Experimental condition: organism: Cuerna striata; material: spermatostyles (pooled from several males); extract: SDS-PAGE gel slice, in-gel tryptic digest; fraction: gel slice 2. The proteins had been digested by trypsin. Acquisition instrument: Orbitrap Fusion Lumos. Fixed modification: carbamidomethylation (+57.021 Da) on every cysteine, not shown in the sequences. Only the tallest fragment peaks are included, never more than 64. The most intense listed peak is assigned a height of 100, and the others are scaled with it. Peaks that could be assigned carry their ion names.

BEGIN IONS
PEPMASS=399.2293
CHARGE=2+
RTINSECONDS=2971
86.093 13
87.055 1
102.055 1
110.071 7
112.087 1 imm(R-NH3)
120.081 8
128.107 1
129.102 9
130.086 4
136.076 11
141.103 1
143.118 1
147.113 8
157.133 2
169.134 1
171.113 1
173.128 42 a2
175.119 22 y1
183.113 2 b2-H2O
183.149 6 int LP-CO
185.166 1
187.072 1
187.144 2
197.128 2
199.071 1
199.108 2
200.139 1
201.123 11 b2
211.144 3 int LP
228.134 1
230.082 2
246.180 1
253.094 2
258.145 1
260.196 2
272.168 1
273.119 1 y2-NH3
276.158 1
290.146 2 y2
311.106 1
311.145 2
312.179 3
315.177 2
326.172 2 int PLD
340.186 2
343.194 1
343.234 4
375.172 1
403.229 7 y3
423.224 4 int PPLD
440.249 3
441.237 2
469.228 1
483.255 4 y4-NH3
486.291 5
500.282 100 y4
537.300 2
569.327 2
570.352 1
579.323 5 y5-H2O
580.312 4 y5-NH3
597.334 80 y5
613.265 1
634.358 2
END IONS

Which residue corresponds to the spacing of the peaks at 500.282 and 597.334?
Between the peaks lies a gap of 97.052, matching proline (P), for which the residue mass is 97.053.

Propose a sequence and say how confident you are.
SLPPLDR (0.95)

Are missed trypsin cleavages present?
No missed sites.

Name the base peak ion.
The identity of the m/z 500.282 peak is y4: the last 4 residues (PLDR), charge 1+.